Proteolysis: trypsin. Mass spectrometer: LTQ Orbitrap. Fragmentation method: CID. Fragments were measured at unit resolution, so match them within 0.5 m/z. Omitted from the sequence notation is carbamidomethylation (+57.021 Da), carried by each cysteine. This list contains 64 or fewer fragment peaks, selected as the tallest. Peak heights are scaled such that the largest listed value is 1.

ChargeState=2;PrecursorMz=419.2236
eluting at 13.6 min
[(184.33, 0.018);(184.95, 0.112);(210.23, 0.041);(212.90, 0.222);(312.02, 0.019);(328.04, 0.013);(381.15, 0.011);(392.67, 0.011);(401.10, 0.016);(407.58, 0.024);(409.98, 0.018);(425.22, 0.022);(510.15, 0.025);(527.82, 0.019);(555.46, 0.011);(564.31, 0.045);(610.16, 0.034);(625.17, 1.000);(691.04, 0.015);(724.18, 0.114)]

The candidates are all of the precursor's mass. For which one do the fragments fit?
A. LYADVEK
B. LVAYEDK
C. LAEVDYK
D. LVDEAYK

Option: D; peptide: LVDEAYK.

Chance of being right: 99%
Ion assignments: a2 = 184.95; b2 = 212.90; y5 = 625.17; y6 = 724.18